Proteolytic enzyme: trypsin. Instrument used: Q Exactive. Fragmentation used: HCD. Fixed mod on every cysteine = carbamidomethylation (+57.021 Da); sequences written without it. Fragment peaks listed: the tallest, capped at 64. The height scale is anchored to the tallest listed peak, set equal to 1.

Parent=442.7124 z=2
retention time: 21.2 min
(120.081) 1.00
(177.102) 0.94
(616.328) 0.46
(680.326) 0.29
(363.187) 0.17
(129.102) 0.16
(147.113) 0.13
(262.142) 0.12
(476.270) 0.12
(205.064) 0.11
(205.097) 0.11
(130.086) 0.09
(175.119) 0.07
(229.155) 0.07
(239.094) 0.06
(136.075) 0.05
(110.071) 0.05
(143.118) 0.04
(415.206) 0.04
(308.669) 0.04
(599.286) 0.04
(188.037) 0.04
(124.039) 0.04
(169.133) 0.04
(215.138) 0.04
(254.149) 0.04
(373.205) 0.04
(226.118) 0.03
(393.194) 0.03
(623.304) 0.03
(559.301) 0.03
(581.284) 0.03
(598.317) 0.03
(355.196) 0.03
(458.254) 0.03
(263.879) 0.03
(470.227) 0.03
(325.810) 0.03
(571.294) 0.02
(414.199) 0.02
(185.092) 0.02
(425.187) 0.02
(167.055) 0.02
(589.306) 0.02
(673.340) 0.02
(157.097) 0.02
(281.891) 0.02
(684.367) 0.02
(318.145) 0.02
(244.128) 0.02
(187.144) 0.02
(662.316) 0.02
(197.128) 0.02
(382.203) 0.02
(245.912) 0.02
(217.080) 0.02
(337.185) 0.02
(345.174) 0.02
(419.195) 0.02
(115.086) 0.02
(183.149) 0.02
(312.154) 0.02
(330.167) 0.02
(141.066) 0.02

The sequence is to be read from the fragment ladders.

The precursor is at m/z 442.7124, its charge is 2+, and its neutral mass is 883.410 Da.

Here is the y series, read from the C-terminus and starting from water plus a proton (19.018):
y1 147.113: +128.095 = K
y2 262.142: +115.029 = D
y3 363.187: +101.045 = T
y4 476.270: +113.083 = L/I
y5 623.304: +147.034 = M(+15.99)
y6 680.326: +57.022 = G
MH+ - last y ion: 204.09 = tentatively F + G, order unknown

Partial sequence: <204.09>GM[Oxidation]LTDK. Each L may be isoleucine.

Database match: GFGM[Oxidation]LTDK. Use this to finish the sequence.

204.09 = GF (calculated 204.090)
Calculated mass 883.411 Da; observed 883.410 Da.

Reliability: high
Peak labels:
120.081	F immonium
129.102	y1-H2O
130.086	y1-NH3
147.113	y1
177.102	a2
187.144	internal-LT-CO
197.128	internal-LT-H2O
205.064	internal-GM[Oxidation]
205.097	b2
215.138	internal-LT
217.080	internal-TD
244.128	y2-H2O
262.142	y2
312.154	y5++
318.145	internal-GM[Oxidation]L
330.167	internal-LTD
345.174	y3-H2O
363.187	y3
382.203	y7-CH4SO++
414.199	y7++
419.195	internal-GM[Oxidation]LT
458.254	y4-H2O
476.270	y4
616.328	y6-CH4SO
623.304	y5
662.316	y6-H2O
680.326	y6